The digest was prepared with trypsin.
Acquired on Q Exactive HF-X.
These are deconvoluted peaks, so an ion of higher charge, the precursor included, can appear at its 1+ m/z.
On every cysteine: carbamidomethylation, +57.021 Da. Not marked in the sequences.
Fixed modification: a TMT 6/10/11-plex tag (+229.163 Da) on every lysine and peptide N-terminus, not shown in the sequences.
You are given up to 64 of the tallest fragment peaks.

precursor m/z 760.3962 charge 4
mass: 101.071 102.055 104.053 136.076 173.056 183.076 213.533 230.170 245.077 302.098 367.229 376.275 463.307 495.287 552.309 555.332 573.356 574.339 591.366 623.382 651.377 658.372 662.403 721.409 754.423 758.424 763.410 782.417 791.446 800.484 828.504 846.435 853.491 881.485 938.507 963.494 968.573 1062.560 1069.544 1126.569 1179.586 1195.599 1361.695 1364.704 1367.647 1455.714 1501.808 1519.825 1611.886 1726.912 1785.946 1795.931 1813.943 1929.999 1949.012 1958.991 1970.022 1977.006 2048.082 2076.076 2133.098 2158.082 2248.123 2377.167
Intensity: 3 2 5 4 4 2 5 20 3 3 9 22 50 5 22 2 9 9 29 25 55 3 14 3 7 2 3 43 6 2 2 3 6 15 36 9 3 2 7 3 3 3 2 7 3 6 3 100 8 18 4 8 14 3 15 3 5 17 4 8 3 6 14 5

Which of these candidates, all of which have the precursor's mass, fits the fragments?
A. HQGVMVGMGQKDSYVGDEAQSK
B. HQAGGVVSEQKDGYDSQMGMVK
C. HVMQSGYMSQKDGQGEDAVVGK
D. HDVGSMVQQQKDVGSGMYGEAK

The answer is A. How many b and y ions match? 26 for A, 3 for B, 3 for C and 2 for D.

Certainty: almost certain
Identified fragments: imm Q 101.071, imm E 102.055, imm M 104.053, imm Y 136.076, int GD 173.056, whole tag 230.170, int DE 245.077, int GDE 302.098, b1 367.229, y1 376.275, y2 463.307, b2 495.287, b3 552.309, y3-H2O 573.356, y3-NH3 574.339, y3 591.366, a4 623.382, b4 651.377, int GQKD 658.372, y4 662.403, a5 754.423, b5 782.417, y5 791.446, a6 853.491, b6 881.485, b7 938.507, y7 963.494, y8 1062.560, b8 1069.544, b9 1126.569, b11 1611.886, b12 1726.912, a13 1785.946, b13-H2O 1795.931, b13 1813.943, a14 1949.012, b14-H2O 1958.991, y14 1970.022, b14 1977.006, a15 2048.082, b15 2076.076, b16 2133.098, y16 2158.082, b17 2248.123, b18 2377.167